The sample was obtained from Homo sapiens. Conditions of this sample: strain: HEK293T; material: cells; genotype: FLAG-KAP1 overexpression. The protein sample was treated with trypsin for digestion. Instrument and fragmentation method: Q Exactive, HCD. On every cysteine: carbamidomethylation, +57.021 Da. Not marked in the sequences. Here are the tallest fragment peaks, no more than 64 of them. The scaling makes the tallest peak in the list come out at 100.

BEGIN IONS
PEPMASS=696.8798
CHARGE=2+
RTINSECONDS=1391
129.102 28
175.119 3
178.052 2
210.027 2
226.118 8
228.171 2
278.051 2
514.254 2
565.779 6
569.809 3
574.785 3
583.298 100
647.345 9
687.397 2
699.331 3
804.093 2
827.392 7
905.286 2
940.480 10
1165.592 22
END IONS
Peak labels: y1 at 175.12, y4 at 514.25, y6 at 699.33, y7 at 827.39, y8 at 940.48, y10 at 1165.59, y10++ at 583.30, y11++ at 647.35, b2 at 228.17, y10-NH3++ at 574.79, int PQ at 226.12
Top candidate: VKPQLQNAHAMR (very high)
Modifications: none
Calculated monoisotopic mass: 1391.7456 Da
Precursor mass error: -0.4 ppm
Matched intensity: 78%
Backbone bonds with an ion: 7 of 11
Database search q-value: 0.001
From protein: Pogo transposable element with KRAB domain (POGK, Q9P215)
Protein positions: 237-248
Taxon: Homo sapiens
Observed mass: 1391.745 Da
Order taken from the database: P3-Q4, N7-A8, H9-M11